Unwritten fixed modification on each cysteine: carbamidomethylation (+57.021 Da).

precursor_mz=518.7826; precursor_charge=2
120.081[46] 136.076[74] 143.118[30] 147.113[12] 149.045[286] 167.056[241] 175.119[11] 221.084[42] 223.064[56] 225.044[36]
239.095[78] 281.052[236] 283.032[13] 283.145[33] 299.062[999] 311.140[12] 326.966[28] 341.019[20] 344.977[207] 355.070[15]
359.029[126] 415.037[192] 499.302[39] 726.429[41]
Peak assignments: 175.12 is y1 +R | 499.30 is y4 +PLN | 726.43 is y6 +NL | 311.14 is b2 +YF | 283.15 is a2 | 120.08 is immonium F | 136.08 is immonium Y
Best candidate: YFNLPLNR
How sure: high
Mods: none; Explained intensity: 9%; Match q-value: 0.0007

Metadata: The proteins underwent trypsin digestion. Run on Orbitrap Fusion. The software merged each recognised isotope cluster into one peak at charge 1.